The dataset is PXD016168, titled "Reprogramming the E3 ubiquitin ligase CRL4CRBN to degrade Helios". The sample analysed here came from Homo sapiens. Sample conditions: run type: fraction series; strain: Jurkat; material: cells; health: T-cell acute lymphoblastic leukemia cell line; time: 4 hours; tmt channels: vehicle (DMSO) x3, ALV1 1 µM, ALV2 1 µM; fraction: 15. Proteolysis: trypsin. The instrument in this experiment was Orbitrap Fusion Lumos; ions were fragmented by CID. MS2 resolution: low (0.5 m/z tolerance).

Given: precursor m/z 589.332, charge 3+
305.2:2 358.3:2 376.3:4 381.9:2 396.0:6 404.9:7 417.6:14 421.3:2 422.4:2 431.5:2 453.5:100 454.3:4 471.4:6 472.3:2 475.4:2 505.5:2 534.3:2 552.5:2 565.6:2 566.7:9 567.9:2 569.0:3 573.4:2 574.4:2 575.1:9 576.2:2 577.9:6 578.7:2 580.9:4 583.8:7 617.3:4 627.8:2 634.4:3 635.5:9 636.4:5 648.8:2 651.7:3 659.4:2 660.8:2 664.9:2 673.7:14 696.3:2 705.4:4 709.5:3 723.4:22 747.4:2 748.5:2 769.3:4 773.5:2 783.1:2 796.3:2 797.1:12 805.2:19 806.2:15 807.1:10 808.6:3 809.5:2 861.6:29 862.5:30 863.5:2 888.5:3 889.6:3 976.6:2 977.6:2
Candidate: [TMT6plex]-QIYRDPETLVFR
Confidence: 0.99
Other possibilities: none found
Mods: a TMT 6/10/11-plex tag on the N-terminus
Elemental formula: C78[13C]4H129N20[15N]O22
Calculated mass: 1764.9726 Da
Intensity explained: 48%
Cleavages seen: 9 of 11
Source protein: TATA box-binding protein-associated factor RNA polymerase I subunit C (TAF1C, Q15572)
Residues: 372-383
Organism: Homo sapiens
Order not fixed by the main ion series: P6-E7, F11-R12
Assigned peaks:
y2-NH3	305.2
b1	358.3
b5 2+	453.5
b2	471.4
b2 iso1	472.3
y4	534.3
b7 2+ or y9 2+	566.7
b3	634.4
y5	635.5
y5 iso1	636.4
b9 2+	673.7
b10 2+	723.4
y7	861.6
b5-NH3	888.5
y8	976.6